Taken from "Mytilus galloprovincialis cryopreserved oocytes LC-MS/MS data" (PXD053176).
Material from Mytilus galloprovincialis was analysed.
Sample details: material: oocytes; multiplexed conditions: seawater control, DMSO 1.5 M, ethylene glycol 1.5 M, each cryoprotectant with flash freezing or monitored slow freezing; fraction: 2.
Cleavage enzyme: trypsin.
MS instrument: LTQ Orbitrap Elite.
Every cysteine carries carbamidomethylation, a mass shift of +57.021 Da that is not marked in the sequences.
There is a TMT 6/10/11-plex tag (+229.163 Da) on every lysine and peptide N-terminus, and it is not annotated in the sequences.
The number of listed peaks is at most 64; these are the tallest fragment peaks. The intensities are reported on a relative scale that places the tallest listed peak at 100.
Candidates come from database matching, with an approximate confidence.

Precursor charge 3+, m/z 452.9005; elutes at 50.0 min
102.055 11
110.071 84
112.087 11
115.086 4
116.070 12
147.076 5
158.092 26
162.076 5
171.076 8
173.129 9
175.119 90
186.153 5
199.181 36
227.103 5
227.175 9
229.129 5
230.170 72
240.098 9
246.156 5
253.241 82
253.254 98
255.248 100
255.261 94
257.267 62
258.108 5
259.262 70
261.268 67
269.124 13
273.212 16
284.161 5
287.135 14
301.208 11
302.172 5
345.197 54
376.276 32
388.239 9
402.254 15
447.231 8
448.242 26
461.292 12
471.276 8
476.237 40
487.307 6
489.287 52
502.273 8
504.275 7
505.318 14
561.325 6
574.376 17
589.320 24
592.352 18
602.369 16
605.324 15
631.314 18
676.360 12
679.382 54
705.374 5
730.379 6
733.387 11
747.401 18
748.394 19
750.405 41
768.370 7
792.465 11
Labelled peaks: 175.12 = y1; 110.07 = imm(H); 230.17 = intact tag; 345.20 = b1; 476.24 = b2; 448.24 = a2; 158.09 = y1-NH3; 589.32 = b3; 631.31 = y5; 102.06 = imm(E); 112.09 = imm(R-NH3); 502.27 = y4; 768.37 = y6; 561.33 = a3; 246.16 = y2; 229.13 = y2-NH3
Assignment: DMIHEQQAR
Probability correct: 0.99
Molecular formula: C53[13C]4H94N17[15N]O18S
Calculated mass: 1355.6819 Da
Mass error: -1.6 ppm
Bond coverage: 7 of 8
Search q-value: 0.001
Protein: Growth factor receptor-binding protein 2 (MGAL_10B069296, A0A8B6FJI3)
Precursor neutral mass: 1355.680 Da
Stretches of unproven order: none